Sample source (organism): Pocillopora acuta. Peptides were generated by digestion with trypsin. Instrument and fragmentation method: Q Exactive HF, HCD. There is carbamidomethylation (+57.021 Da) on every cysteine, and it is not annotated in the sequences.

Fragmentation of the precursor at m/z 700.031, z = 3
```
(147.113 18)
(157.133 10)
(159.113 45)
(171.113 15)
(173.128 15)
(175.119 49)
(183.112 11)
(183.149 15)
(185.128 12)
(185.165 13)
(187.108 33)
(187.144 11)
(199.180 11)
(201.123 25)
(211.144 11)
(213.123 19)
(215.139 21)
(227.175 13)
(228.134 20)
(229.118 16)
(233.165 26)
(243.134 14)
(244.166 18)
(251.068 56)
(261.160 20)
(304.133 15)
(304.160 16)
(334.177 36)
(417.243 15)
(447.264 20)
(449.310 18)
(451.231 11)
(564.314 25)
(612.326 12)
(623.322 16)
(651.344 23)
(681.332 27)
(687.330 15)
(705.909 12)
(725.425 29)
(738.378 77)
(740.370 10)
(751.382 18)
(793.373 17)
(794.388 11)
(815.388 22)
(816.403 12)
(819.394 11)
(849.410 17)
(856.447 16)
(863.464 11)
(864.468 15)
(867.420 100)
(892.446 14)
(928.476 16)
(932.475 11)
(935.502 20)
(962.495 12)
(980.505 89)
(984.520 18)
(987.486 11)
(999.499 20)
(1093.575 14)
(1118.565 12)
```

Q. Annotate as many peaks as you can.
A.
m/z 867.420: y7
m/z 980.505: y8
m/z 738.378: y6
m/z 175.119: y1
m/z 159.113: a2
m/z 334.177: b3
m/z 187.108: b2
m/z 233.165: internal FI-CO
m/z 564.314: y4
m/z 201.123: internal LD-CO
m/z 651.344: y5
m/z 215.139: internal LE-CO
m/z 261.160: internal FI
m/z 447.264: b4
m/z 228.134: internal NI
m/z 849.410: y7-H2O
m/z 304.160: y2
m/z 229.118: internal LD
m/z 417.243: y3
m/z 243.134: internal LE
m/z 1093.575: y9
m/z 227.175: internal IL
m/z 962.495: y8-H2O
m/z 1118.565: b10
m/z 199.180: internal IL-CO
m/z 987.486: b9-H2O

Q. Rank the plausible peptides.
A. {"SVFILDESNILESSFLER": 0.99}

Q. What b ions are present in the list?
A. b2, b3, b4 and b10.

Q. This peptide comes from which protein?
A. Dynein heavy chain, cytoplasmic (pdam_00012965, A0A3M6TRH7, Pocillopora damicornis), residues 2939 to 2956; number of other genes with the same peptide: 1.

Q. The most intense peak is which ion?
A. The m/z 867.420 peak is y7, meaning the last 7 residues (ESSFLER), charge 1+.